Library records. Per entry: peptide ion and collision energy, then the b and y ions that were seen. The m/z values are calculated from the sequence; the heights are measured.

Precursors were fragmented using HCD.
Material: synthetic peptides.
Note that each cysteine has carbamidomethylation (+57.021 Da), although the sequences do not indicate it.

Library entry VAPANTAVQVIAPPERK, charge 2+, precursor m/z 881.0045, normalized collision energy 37
'147.11','200' y(1)
'171.11','700' b(2)
'268.17','800' b(3)
'303.21','1300' y(2)
'339.20','200' b(4)
'453.25','200' b(5)
'529.31','900' y(4)
'554.29','2000' b(6)
'625.33','600' b(7)
'626.36','10000' y(5)
'697.40','4800' y(6)
'724.40','300' b(8)
'795.95','300' y(15)(2+)
'810.48','4700' y(7)
'831.47','100' y(16)(2+)
'852.46','300' b(9)
'909.55','3899' y(8)
'951.53','100' b(10)
'1037.61','5400' y(9)
'1136.68','3701' y(10)
'1207.72','2400' y(11)
'1308.76','1500' y(12)
'1422.81','1200' y(13)
'1493.84','500' y(14)
'1590.90','500' y(15)

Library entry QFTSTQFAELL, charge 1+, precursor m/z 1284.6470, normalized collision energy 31
'276.13','10000' b(2)
'377.18','5698' b(3)
'464.21','3799' b(4)
'565.26','5098' b(5)
'693.32','2900' b(6)
'840.39','3601' b(7)
'911.43','2400' b(8)

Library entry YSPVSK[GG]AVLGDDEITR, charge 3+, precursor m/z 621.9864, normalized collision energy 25
'175.12','200' y(1)
'251.10','2900' b(2)
'276.17','400' y(2)
'374.68','100' y(6)(2+)
'389.25','600' y(3)
'403.19','300' y(7)(2+)
'424.22','200' b(7)(2+)
'447.22','400' b(4)
'459.73','2000' y(8)(2+)
'473.75','400' b(8)(2+)
'509.26','100' y(9)(2+)
'518.29','700' y(4)
'530.30','200' b(9)(2+)
'534.26','100' b(5)
'616.32','700' b(11)(2+)
'633.32','1100' y(5)
'665.85','300' y(11)(2+)
'709.37','2000' y(12)(2+)
'748.35','1500' y(6)
'758.90','700' y(13)(2+)
'776.39','100' b(6)
'805.37','7998' y(7)
'807.43','10000' y(14)(2+)
'847.43','800' b(7)
'850.94','1100' y(15)(2+)
'918.45','4099' y(8)
'946.50','800' b(8)
'1017.52','900' y(9)
'1088.56','500' y(10)
'1417.73','100' y(12)

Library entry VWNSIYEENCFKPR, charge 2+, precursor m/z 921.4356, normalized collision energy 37
'175.12','1000' y(1)
'272.17','3301' y(2)
'286.15','5200' b(2)
'400.20','1100' b(3)
'400.27','900' y(3)
'547.34','800' y(4)
'707.37','800' y(5)
'821.41','2300' y(6)
'950.45','2800' y(7)
'1079.49','4299' y(8)
'1242.56','10000' y(9)
'1355.64','2100' y(10)
'1442.67','2300' y(11)
'1556.72','2900' y(12)

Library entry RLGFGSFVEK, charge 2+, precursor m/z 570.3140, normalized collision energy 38
'147.11','4399' y(1)
'270.19','200' b(2)
'276.16','2500' y(2)
'309.67','200' b(6)(2+)
'327.21','200' b(3)
'375.22','800' y(3)
'474.28','400' b(4)
'522.29','200' y(4)
'531.30','1100' b(5)
'618.34','6401' b(6)
'666.35','100' y(6)
'765.40','10000' b(7)
'864.47','3000' b(8)
'870.44','200' y(8)
'993.52','2000' b(9)

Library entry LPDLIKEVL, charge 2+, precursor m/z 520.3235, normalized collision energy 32
'132.10','1500' y(1)
'211.14','700' b(2)
'231.17','700' y(2)
'326.17','2600' b(3)
'360.21','100' y(3)
'405.24','400' b(7)(2+)
'439.26','1700' b(4)
'454.78','800' b(8)(2+)
'463.78','10000' y(8)(2+)
'488.31','1801' y(4)
'552.34','500' b(5)
'601.39','1200' y(5)
'680.43','200' b(6)
'714.48','1100' y(6)
'809.48','800' b(7)
'829.50','1899' y(7)
'908.55','600' b(8)
'926.56','1200' y(8)

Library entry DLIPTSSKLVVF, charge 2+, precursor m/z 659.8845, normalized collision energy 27
'166.09','1600' y(1)
'229.12','6899' b(2)
'265.15','1500' y(2)
'342.20','2400' b(3)
'478.28','200' b(9)(2+)
'489.29','10000' y(9)(2+)
'527.81','200' b(10)(2+)
'545.83','1000' y(10)(2+)
'692.43','200' y(6)
'779.47','600' y(7)
'842.46','100' b(8)
'880.51','400' y(8)
'955.55','400' b(9)
'977.57','7998' y(9)
'1054.61','1200' b(10)
'1090.65','100' y(10)
'1153.68','300' b(11)

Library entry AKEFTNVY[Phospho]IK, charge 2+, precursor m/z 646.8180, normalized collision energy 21
'147.11','2200' y(1)
'200.14','7998' b(2)
'260.20','2100' y(2)
'329.18','3401' b(3)
'476.25','2000' b(4)
'503.23','3899' y(3)
'577.30','1500' b(5)
'611.30','1801' y(9)(2+)
'716.34','2200' y(5)
'790.41','2400' b(7)
'817.39','3999' y(6)
'964.45','6099' y(7)
'1033.44','2300' b(8)
'1093.50','10000' y(8)
'1146.52','4700' b(9)

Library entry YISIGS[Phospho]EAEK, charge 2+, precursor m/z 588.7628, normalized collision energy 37
'147.11','9902' y(1)
'276.16','5000' y(2)
'277.15','9502' b(2)
'347.19','10000' y(3)
'364.19','3301' b(3)
'476.24','1899' y(4)
'900.37','5698' y(8)
'901.37','1600' b(8)

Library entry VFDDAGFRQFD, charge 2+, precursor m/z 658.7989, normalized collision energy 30
'134.04','2200' y(1)
'247.14','2600' b(2)
'281.11','3899' y(2)
'362.17','1000' b(3)
'477.20','500' b(4)
'565.27','1400' y(4)
'712.34','800' y(5)
'769.36','4500' y(6)
'840.40','3601' y(7)
'955.43','4099' y(8)
'1070.45','10000' y(9)
'1217.52','2400' y(10)

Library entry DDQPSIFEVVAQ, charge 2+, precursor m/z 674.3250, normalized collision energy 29
'147.08','9399' y(1)
'218.11','10000' y(2)
'231.06','1700' b(2)
'317.18','1801' y(3)
'359.12','2700' b(3)
'416.25','800' y(4)
'456.17','400' b(4)
'543.20','300' b(5)
'545.29','400' y(5)
'656.29','600' b(6)
'692.36','800' y(6)
'803.36','600' b(7)
'932.40','1000' b(8)
'989.53','1200' y(9)
'1031.47','1400' b(9)
'1130.54','400' b(10)
'1201.57','200' b(11)

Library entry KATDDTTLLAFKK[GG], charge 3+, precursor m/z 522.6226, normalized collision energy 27
'261.16','1000' y(1)
'268.66','100' y(3)(2+)
'304.18','500' y(4)(2+)
'360.72','1300' y(5)(2+)
'367.17','200' b(7)(2+)
'389.25','1500' y(2)
'416.21','200' b(4)
'417.27','300' y(6)(2+)
'423.71','500' b(8)(2+)
'480.26','400' b(9)(2+)
'531.24','400' b(5)
'536.32','4600' y(3)
'607.36','10000' y(4)
'632.29','1100' b(6)
'720.44','6299' y(5)
'733.34','6802' b(7)
'833.52','1100' y(6)
'846.42','8701' b(8)
'934.57','200' y(7)
'959.50','1200' b(9)
'1030.54','300' b(10)

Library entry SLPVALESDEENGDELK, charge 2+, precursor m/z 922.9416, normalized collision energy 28
'147.11','200' y(1)
'201.12','300' b(2)
'260.20','300' y(2)
'298.18','700' b(3)
'389.24','200' y(3)
'397.24','400' b(4)
'468.28','800' b(5)
'561.29','300' y(5)
'581.37','400' b(6)
'675.33','500' y(6)
'710.41','200' b(7)
'804.37','400' y(7)
'822.88','10000' y(15)(2+)
'879.43','100' y(16)(2+)
'933.42','600' y(8)
'1048.44','800' y(9)
'1135.47','2600' y(10)
'1264.52','2600' y(11)
'1377.60','1801' y(12)
'1448.64','1700' y(13)
'1547.71','200' y(14)
'1644.76','200' y(15)